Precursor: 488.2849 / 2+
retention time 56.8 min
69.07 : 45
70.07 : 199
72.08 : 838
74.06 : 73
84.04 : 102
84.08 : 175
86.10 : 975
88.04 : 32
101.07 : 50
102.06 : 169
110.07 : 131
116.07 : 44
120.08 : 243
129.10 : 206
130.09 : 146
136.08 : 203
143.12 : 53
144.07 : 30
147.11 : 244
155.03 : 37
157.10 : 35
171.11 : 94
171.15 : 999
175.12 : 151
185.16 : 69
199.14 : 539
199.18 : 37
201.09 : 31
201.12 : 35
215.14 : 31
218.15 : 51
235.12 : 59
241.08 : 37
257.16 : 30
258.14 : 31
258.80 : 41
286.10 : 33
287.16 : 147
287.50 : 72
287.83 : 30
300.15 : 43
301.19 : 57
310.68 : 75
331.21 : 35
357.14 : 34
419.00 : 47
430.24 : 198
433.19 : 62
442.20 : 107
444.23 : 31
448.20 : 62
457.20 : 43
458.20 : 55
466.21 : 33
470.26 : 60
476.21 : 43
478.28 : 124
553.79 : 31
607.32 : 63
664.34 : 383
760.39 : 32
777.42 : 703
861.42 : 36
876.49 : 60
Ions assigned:
171.15 → a2+
86.10 → immonium L/I
72.08 → immonium V
777.42 → y7+
199.14 → b2+
664.34 → y6+
120.08 → immonium F
129.10 → internal GV-CO
430.24 → y8-NH3++
102.06 → immonium E
175.12 → y1+
478.28 → y4+
84.04 → immonium E-H2O
171.11 → internal LG
607.32 → y5+
876.49 → y8+
143.12 → internal LG-CO
300.15 → internal LGE
331.21 → y3+
157.10 → internal GV
257.16 → y2-NH3+
Top candidate: VVLGEFGVR (secure)
PTMs: none | Chemical formula: C45H74N12O12 | Precursor error: +0.3 ppm | Backbone bonds with an ion: 7 of 8 | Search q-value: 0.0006 | Protein: DNA-directed RNA polymerases I and III subunit RPAC1 (POLR1C, O15160) | Protein positions: 14-22 | Precursor neutral mass: 974.555 Da

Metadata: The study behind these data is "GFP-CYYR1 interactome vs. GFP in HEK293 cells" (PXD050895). Taxon: Homo sapiens. Sample details: strain: HEK293; material: cell lysate; extract: GFP-Trap affinity pull-down. Digested with trypsin. Instrument: Q Exactive HF-X; fragmentation: HCD.